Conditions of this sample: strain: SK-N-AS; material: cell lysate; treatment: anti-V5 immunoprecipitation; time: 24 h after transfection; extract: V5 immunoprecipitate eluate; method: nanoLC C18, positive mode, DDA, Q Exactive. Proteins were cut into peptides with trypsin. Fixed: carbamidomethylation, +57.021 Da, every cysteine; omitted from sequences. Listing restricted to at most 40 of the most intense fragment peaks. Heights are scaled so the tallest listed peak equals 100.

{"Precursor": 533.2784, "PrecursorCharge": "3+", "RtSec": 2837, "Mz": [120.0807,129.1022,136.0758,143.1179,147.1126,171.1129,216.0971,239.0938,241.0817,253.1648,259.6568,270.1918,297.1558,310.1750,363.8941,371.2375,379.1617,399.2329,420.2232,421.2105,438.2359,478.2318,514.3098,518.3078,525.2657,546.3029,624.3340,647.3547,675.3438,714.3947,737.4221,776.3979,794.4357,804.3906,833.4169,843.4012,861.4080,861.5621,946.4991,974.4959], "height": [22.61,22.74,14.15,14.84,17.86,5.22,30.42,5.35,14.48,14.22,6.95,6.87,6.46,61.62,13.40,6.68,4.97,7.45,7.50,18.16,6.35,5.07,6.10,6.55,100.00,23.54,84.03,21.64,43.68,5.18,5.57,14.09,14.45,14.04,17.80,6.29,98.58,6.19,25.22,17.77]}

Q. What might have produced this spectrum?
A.
#1 LREFEEGLVSQYK, secure

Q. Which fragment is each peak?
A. {"y1": 147.1126, "y2": 310.1750, "y3": 438.2359, "y4": 525.2657, "y5": 624.3340, "y6": 737.4221, "y7": 794.4357, "b2": 270.1918, "b3": 399.2329, "b4": 546.3029, "b5": 675.3438, "b6": 804.3906, "b7": 861.4080, "b8": 974.4959, "y1-H2O": 129.1022, "y3-H2O": 420.2232, "y3-NH3": 421.2105, "b2-NH3": 253.1648, "b7-H2O": 843.4012, "a3": 371.2375, "a4": 518.3078, "a5": 647.3547, "a6": 776.3979, "a7": 833.4169, "a8": 946.4991, "int. GL-CO": 143.1179, "int. GL": 171.1129, "int. SQ": 216.0971, "int. SQY": 379.1617, "int. VSQY": 478.2318, "imm(F)": 120.0807, "imm(Y)": 136.0758}

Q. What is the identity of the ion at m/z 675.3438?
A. Ion b5 is the peak at m/z 675.3438: the first 5 residues (LREFE), charge 1+.

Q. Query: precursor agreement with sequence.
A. The m/z should be 533.2789 in theory, so the error is -0.9 ppm.